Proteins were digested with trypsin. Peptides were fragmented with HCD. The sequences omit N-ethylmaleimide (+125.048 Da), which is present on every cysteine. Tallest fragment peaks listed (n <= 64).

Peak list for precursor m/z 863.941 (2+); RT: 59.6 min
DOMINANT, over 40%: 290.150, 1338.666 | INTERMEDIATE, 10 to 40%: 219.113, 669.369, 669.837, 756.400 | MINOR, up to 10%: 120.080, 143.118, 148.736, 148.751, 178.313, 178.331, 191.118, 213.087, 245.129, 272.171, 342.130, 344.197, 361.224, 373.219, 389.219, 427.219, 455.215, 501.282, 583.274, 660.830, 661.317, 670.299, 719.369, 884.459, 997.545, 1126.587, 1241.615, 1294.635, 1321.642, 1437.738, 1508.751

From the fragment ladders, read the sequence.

Precursor record: m/z 863.941 | charge 2+ | neutral mass 1725.867 Da.

y ions: C-terminus first, starting mass water plus a proton (19.018):
y2 272.171: +253.153 = possibly P + R (order not shown)
y3 373.219: +101.048 = T
y4 501.282: +128.063 = Q
y6 669.369: +168.087 = possibly A + P (order not shown)
y7 756.400: +87.031 = S
y8 884.459: +128.059 = Q
y9 997.545: +113.086 = L/I
y10 1126.587: +129.042 = E
y11 1241.615: +115.028 = D
y12 1338.666: +97.051 = P
y13 1437.738: +99.072 = V
Whole peptide (MH+) minus the last y ion: 289.14 = unidentified residues

b series, N-terminal end first, starting from the mass of a proton (1.007):
b2 219.113: +218.106 = possibly A + F (order not shown)
b3 290.150: +71.037 = A
b4 389.219: +99.069 = V

Result: [218.106]AVPDELQS[168.087]QT[253.153], incomplete where a mass is shown. Leu and Ile weigh the same, so both are written L.

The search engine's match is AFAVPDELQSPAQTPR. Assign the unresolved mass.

AF accounts for the 218.106 gap (calc. 218.106).
PA accounts for the 168.087 gap (calc. 168.090).
PR accounts for the 253.153 gap (calc. 253.154).
Total: 1725.869 Da calculated, 1725.867 Da from the precursor.

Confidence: very high
Identified fragments:
y2+	272.17
y3+	373.22
y4+	501.28
y6+	669.37
y7+	756.40
y8+	884.46
y9+	997.55
y10+	1126.59
y11+	1241.62
y12+	1338.67
y12++	669.84
y13+	1437.74
y13++	719.37
b2+	219.11
b3+	290.15
b4+	389.22
y12-NH3+	1321.64
y12-H2O++	660.83
y12-NH3++	661.32
a2+	191.12
a4+	361.22
int(PD)	213.09
int(PDE)	342.13
int(PDEL)	455.22
int(PDELQ)	583.27
immonium F	120.08